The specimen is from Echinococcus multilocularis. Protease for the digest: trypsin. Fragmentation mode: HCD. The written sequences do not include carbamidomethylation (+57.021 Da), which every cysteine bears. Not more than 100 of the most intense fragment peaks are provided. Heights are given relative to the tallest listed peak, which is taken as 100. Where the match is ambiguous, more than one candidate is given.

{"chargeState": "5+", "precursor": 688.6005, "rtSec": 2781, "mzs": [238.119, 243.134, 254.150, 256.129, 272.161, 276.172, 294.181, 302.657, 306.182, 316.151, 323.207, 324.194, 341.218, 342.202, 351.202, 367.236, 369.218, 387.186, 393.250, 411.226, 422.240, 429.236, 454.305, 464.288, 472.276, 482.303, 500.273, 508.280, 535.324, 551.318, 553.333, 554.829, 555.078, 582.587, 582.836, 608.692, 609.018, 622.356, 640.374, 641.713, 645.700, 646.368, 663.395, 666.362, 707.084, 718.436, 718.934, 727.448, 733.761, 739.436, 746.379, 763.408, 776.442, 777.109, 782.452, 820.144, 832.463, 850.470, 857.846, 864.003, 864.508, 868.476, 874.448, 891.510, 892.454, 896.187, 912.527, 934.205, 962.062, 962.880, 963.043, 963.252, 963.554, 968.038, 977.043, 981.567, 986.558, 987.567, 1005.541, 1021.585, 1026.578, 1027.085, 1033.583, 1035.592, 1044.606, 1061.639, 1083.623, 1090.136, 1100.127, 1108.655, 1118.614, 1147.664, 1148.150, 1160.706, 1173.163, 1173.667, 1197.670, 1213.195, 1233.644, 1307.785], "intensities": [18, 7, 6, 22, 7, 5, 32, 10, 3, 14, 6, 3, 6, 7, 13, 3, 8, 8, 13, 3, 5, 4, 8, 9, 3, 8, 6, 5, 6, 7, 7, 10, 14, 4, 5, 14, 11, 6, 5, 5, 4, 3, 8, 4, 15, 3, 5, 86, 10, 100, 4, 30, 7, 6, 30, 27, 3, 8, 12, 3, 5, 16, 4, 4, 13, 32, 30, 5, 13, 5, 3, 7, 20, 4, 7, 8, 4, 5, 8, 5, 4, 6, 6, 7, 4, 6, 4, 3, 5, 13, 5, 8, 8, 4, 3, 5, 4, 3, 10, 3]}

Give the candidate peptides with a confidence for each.
1. GPTLLASIDLIEPPTRPVDKPLRLPLQDVFK [99%]

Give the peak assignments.
y19+++ = 739.436, y12++ = 727.448, y23+++ = 896.187, y2 = 294.181, y20+++ = 782.452, y21+++ = 820.144, b3 = 256.129, b10-H2O = 963.554, b3-H2O = 238.119, b9 = 868.476, y18+++ = 707.084, internal SID = 316.151, y3 = 393.250, b4-H2O = 351.202, y19++ = 1108.655, y22+++ = 857.846, b5-H2O = 464.288, internal ASID = 387.186, b9-H2O = 850.470, y11++ = 663.395, a5 = 454.305, b10 = 981.567, b5 = 482.303, b4 = 369.218, b6 = 553.333, internal IDL = 342.202, internal IE = 243.134, y13-NH3++ = 776.442, internal LAS = 272.161, internal LAS-H2O = 254.150, a4 = 341.218, b6-H2O = 535.324, b7-H2O = 622.356, y25+++ = 962.880, y20++ 13C = 1173.667, y19-NH3++ = 1100.127, y2-H2O = 276.172, b7 = 640.374, y4 = 508.280, y12-NH3++ = 718.934, internal SIDL = 429.236, internal PTRPVD = 666.362, y26+++ = 986.558, y11-H2O = 1307.785, y20++ = 1173.163, y12-H2O++ = 718.436

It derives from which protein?
Elongation factor 1-alpha (EmuJ_000982200, A0A068YIV7), residues 238 to 268 (other genes whose proteins hold it: 1).

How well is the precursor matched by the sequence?
+0.3 ppm, based on a calculated m/z of 688.6003.

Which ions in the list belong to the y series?
y2, y3, y4, y11, y12, y18, y19, y20, y21, y22, y23, y25 and y26.

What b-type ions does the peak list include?
b3, b4, b5, b6, b7, b9 and b10.